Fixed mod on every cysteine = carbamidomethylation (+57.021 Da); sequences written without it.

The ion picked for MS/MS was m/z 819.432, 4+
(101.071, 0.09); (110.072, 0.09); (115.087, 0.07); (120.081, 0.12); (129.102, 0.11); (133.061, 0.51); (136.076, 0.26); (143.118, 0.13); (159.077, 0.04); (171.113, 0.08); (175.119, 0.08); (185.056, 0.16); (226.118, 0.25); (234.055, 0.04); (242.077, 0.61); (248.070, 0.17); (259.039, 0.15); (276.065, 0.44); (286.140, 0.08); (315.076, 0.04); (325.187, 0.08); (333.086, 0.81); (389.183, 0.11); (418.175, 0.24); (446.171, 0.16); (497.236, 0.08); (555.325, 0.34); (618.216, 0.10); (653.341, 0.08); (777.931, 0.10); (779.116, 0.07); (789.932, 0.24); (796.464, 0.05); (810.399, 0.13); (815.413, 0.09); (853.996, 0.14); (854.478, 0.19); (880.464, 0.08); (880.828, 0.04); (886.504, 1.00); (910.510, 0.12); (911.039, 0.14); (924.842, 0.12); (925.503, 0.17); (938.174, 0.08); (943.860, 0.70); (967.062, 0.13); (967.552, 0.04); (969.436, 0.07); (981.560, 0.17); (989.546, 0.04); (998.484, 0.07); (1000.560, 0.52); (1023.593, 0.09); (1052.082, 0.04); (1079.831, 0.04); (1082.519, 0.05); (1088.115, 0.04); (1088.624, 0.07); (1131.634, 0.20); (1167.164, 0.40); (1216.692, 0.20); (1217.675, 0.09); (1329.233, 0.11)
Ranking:
#1 DCGLGDPQVASELLLKPREEATVLQPPVSR (prob. 0.99)
Molecular formula: C141H236N40O47S
Calculated mass: 3273.7027 Da
Share of listed intensity explained: 64%
Source protein: Pentatricopeptide repeat-containing protein 1, mitochondrial (PTCD1, O75127)
Protein positions: 331-360
Organism: Homo sapiens
Observed mass: 3273.699 Da
Order taken from the database: D1-C2, P7-Q8, L15-K16, P17-V23, L24-Q25, P26-S29
Annotation:
- 886.50: y24^3
- 333.09: b3
- 943.86: y26^3
- 1000.56: y28^3
- 276.07: b2
- 1167.16: y21^2
- 555.33: y5
- 226.12: int PQ
- 789.93: y14^2
- 418.18: a4
- 1216.69: y22^2
- 1131.63: y20^2
- 248.07: a2
- 981.56: y27^3
- 446.17: b4
- 143.12: int GL-CO
- 967.06: y17^2
- 924.84: y25^3
- 910.51: y16^2
- 1329.23: y24^2
- 618.22: b6
- 1023.59: y18^2
- 101.07: imm Q
- 171.11: int GL
- 325.19: int PQV
- 286.14: int LGD
- 175.12: y1
- 1088.62: y19^2+i
- 796.46: y7
- 1088.12: y19^2
- 315.08: b3-H2O
- 159.08: int AS

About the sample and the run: Sample from Homo sapiens. The proteins underwent trypsin digestion. Fragmented by HCD.